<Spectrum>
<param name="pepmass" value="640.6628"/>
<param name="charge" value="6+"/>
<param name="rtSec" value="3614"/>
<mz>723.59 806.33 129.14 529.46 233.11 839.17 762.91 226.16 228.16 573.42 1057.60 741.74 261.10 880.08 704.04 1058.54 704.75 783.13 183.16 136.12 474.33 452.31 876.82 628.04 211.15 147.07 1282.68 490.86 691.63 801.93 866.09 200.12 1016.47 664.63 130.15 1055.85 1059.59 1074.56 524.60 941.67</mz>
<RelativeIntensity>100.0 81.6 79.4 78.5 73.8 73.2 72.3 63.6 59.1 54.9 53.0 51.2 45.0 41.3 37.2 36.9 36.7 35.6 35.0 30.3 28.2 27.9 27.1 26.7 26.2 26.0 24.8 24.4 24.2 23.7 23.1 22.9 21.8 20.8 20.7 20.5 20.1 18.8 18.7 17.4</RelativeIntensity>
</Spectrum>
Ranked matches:
* INPYMSSPCHIEMILTEKEQIVPKPEEEVAQKK (90%)
Monoisotopic mass: 3837.9355 Da; Precursor mass error: -0.6 ppm; Share of listed intensity explained: 45%; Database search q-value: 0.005; Neutral mass: 3837.933 Da
Peak annotations: {"y1-H2O+": 129.14, "y9++": 529.46, "b2+": 228.16, "y5+": 573.42, "y9+": 1057.60, "y19+++": 741.74, "y18+++": 704.04, "y9+ iso1": 1058.54, "Imm-Y": 136.12, "y4+": 474.33, "y15++": 876.82, "b2-NH3+": 211.15, "y1+": 147.07, "y11+": 1282.68, "y12++": 691.63, "a2+": 200.12, "y26+++": 1016.47, "y18++": 1055.85, "y28+++": 1074.56}

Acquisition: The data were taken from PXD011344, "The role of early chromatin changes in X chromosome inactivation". The sample is from Mus musculus. Recorded for this sample: strain: TX1072 female embryonic stem cell line or derived clone; material: embryonic stem cell nuclear extract; extract: anti-FLAG immunoprecipitation, on-bead digest. Peptides were produced with trypsin as the protease. The spectra come from Orbitrap Fusion, and fragmentation was by HCD. Fragment masses are of low resolution, good to about 0.5 m/z.